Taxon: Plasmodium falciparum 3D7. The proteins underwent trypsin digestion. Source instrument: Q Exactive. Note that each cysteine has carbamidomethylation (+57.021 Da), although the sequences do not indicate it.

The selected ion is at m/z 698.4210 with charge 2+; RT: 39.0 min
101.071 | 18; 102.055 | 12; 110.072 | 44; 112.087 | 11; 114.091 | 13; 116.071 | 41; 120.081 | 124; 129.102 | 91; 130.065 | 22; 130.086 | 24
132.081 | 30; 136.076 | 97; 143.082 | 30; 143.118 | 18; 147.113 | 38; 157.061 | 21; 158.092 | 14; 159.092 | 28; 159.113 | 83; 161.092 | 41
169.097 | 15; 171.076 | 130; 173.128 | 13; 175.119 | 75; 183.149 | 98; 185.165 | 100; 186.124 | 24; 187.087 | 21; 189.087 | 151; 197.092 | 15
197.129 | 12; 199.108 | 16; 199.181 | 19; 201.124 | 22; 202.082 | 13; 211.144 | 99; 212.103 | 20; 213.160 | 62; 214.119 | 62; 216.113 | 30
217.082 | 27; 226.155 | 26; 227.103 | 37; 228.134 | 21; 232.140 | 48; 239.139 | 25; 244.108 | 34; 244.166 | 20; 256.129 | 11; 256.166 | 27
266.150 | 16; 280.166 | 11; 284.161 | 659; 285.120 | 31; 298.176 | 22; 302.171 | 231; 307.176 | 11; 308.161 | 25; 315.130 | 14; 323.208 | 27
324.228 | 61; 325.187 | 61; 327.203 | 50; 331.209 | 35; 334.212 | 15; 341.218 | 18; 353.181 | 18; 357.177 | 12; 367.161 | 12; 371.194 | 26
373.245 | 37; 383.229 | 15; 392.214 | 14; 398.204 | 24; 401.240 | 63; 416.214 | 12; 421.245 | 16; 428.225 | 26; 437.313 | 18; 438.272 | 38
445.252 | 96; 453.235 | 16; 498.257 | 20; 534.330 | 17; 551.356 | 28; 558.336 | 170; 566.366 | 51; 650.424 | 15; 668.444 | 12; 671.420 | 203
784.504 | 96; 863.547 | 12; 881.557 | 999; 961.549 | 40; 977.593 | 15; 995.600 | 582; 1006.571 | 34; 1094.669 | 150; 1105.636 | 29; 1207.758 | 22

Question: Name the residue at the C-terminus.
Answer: R = arginine.

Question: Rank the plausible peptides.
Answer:
1. STLVNPIIINVGR 99%

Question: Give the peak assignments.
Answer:
| m/z | ion |
|---|---|
| 175.119 | y1 |
| 232.140 | y2 |
| 331.209 | y3 |
| 445.252 | y4 |
| 558.336 | y5 |
| 671.420 | y6 |
| 784.504 | y7 |
| 881.557 | y8 |
| 995.600 | y9 |
| 1094.669 | y10 |
| 1207.758 | y11 |
| 189.087 | b2 |
| 302.171 | b3 |
| 401.240 | b4 |
| 158.092 | y1-NH3 |
| 428.225 | y4-NH3 |
| 171.076 | b2-H2O |
| 284.161 | b3-H2O |
| 383.229 | b4-H2O |
| 498.257 | b5-NH3 |
| 161.092 | a2 |
| 373.245 | a4 |
| 183.149 | internal PI-CO |
| 185.165 | internal LV-CO |
| 186.124 | internal VN-CO |
| 211.144 | internal PI |
| 212.103 | internal NP |
| 213.160 | internal LV |
| 214.119 | internal VN |
| 228.134 | internal IN |
| 324.228 | internal PII |
| 325.187 | internal NPI |
| 327.203 | internal LVN |
| 341.218 | internal IIN |
| 437.313 | internal PIII |
| 438.272 | internal NPII |
| 551.356 | internal PIIIN |
| 650.424 | internal PIIINV |
| 112.087 | R-NH3 immonium |